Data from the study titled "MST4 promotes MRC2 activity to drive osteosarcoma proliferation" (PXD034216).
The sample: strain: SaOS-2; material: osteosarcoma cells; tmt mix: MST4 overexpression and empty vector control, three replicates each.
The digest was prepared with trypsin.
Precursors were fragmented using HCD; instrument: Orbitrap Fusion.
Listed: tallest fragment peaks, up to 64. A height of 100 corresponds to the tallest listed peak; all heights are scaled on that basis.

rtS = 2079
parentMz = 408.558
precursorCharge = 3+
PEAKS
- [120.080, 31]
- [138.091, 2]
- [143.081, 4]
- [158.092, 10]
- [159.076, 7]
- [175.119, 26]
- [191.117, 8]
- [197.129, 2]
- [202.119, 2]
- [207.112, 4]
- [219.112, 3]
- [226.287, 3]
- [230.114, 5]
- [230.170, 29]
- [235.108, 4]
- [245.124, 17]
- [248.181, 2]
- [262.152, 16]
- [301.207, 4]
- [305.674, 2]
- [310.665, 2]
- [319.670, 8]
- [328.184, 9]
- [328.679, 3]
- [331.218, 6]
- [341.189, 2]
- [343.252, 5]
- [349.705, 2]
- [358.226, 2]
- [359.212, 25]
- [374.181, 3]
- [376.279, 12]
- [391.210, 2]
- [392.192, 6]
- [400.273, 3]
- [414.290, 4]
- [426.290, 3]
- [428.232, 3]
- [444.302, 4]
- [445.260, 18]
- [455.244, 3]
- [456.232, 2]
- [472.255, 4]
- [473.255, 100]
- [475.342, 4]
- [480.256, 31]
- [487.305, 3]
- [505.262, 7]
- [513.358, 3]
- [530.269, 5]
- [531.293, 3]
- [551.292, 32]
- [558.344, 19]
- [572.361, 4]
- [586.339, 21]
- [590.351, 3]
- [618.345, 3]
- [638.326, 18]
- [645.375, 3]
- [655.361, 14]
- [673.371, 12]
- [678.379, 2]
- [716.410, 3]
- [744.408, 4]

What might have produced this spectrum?
[+229.1629]-ENLSAAFSR (firm)

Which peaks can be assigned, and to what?
immonium F 120.080, int. AA 143.081, y1-NH3 158.092, int. SA 159.076, y1 175.119, int. AF-CO 191.117, int. FS-CO 207.112, int. AF 219.112, int. SAA 230.114, intact tag 230.170, int. FS 235.108, y2-NH3 245.124, y2 262.152, y6++ 319.670, a1 331.218, b1 359.212, y3-H2O 391.210, y3-NH3 392.192, a2 445.260, b2-H2O 455.244, b2-NH3 456.232, b2 473.255, y4 480.256, y5 551.292, a3 558.344, b3 586.339, y6 638.326, a4 645.375, b4-H2O 655.361, b4 673.371, a5 716.410, b5 744.408

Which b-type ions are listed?
b1, b2, b3, b4 and b5.

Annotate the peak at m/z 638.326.
The ion at m/z 638.326 is y6, corresponding to the last 6 residues (SAAFSR), charge 1+.

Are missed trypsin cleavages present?
No site was missed.

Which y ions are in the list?
y1, y2, y4, y5 and y6.